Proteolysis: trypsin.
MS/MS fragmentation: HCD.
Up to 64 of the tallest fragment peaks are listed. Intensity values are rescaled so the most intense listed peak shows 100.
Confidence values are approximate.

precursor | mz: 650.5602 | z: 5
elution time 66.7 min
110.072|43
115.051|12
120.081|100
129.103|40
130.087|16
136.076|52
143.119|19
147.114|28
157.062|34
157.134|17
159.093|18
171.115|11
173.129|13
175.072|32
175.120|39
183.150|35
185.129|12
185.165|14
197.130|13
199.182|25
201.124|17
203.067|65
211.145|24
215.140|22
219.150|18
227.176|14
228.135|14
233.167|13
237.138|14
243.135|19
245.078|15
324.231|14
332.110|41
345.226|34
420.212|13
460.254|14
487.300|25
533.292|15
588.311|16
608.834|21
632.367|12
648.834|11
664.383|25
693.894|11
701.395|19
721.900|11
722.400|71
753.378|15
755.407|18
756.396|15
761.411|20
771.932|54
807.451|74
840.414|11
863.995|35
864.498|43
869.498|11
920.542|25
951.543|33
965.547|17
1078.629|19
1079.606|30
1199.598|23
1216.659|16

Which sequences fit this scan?
SDELEATRPSIPILLAVGAVHQHLIQN(+0.98)GLR (prob. 98%)

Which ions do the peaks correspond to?
y1 175.120
y3 345.226
y4 460.254
y5 588.311
y6 701.395
y8 951.543
y9 1079.606
y10 1216.659
y10(2+) 608.834
y12(2+) 693.894
y13(2+) 722.400
y14(2+) 771.932
y15(2+) 807.451
y16(2+) 863.995
y17(2+) 920.542
b2 203.067
b3 332.110
b11 1199.598
b12(2+) 648.834
a2 175.072
internal AV-CO 143.119
internal LA-CO 157.134
internal AV 171.115
internal SI-CO 173.129
internal IP-CO 183.150
internal LA 185.129
internal IL-CO 199.182
internal SI 201.124
internal IP 211.145
internal EL-CO 215.140
internal IL 227.176
internal AVG 228.135
internal VH 237.138
internal EL 243.135
internal DE 245.078
internal IPI 324.231
immonium H 110.072
y16(2+)+i 864.498